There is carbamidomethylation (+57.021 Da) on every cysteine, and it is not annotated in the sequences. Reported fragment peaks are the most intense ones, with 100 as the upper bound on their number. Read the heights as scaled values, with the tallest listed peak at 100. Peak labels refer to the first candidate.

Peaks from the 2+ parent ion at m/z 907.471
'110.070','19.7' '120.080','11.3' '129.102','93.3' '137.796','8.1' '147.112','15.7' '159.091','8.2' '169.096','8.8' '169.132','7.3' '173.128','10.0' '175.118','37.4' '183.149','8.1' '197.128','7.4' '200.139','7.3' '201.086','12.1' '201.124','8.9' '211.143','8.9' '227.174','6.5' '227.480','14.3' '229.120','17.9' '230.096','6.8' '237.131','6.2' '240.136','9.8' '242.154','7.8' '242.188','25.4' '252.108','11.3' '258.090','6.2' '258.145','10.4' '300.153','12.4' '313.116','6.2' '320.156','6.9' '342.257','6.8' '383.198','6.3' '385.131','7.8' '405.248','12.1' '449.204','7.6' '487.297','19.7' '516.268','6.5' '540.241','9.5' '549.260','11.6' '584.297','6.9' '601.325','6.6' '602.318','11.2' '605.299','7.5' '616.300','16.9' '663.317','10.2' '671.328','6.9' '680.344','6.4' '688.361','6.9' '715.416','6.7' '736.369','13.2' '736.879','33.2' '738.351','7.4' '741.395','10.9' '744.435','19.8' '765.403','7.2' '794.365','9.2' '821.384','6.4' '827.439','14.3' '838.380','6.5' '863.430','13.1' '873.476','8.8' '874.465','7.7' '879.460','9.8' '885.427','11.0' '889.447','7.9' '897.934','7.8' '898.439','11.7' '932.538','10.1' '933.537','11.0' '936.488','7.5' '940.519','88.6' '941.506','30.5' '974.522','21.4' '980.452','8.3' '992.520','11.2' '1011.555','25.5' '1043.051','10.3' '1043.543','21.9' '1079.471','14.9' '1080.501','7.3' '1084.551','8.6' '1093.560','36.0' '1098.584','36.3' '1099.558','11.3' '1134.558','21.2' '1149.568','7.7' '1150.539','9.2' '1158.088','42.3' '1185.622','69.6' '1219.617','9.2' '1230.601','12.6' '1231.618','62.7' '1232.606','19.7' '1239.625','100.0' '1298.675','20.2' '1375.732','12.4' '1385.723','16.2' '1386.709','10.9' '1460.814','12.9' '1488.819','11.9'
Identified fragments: 175.118 [y1]; 487.297 [y4]; 602.318 [y5]; 715.416 [y6]; 940.519 [y8]; 1011.555 [y9]; 1098.584 [y10]; 1185.622 [y11]; 1385.723 [y13]; 229.120 [b2]; 300.153 [b3]; 201.124 [a2]
First choice: LDAESLSSAPQLDQALR
Confidence in the match: almost certain
Elemental formula: C76H128N22O29 | Calculated mass: 1812.9218 Da | Intensity explained: 22% | Cleavages seen: 11 of 16 | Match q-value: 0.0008 | Observed mass: 1812.927 Da | Order not fixed by the main ion series: L1-D2, S5-L6, P10-Q11, Q14-L16

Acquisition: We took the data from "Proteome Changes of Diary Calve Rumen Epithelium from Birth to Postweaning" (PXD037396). The sample analysed here came from Bos taurus. Experimental condition: strain: Holstein; material: rumen epithelium. The protease used was trypsin. Run on Q Exactive HF, fragmented with HCD.